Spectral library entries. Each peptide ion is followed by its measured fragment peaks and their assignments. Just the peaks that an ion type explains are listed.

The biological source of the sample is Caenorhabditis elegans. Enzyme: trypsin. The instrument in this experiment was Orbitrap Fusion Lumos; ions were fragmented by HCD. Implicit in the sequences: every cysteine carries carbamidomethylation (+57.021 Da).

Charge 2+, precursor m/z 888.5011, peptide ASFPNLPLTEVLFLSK
120.081 18 F immonium
147.113 5 y1
184.109 4 int PN-CO
212.104 56 int PN
234.145 9 y2
288.136 9 b3-H2O
325.188 38 int PNL
347.230 6 y3
441.238 6 int PLTE
494.301 9 y4
500.222 5 b5-NH3
535.324 4 int PNLPL
540.306 9 int PLTEV
573.837 6 y10^2
607.385 7 y5
612.311 7 b6-H2O
630.326 5 b6
653.389 12 int PLTEVL
706.458 6 y6
800.460 10 y14-H2O^2
936.544 7 y8
1146.680 100 y10
1259.759 10 y11
1373.803 7 y12
1470.860 9 y13
1471.853 9 y13 iso1
How sure: 99%

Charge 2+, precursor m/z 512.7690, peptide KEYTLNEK
129.102 65 y1-H2O
147.114 11 y1
240.135 35 b2-H2O
241.119 18 b2-NH3
258.146 22 b2
276.157 11 y2
390.201 30 y3
394.162 8 int EYT
503.286 23 y4
504.259 64 p-NH3^2
604.334 32 y5
617.335 10 b5-H2O
749.380 18 b6
767.396 100 y6
896.440 99 y7
How sure: 99%

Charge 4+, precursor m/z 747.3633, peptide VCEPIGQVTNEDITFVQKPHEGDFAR
260.107 26 b2
389.149 21 b3
393.226 23 y3
396.227 17 int PIGQ
495.295 20 int PIGQV
642.336 14 y11^2
715.869 22 y12^2
716.369 26 y12^2 iso1
766.387 36 y13^2
784.367 26 b7
822.929 17 y14^2
866.781 19 y23^3
928.432 100 y8
944.956 15 y16^2
1001.982 21 y17^2
1052.500 35 y18^2
1056.524 20 y9
1184.595 16 y10
1194.582 23 y21^2
How sure: 99%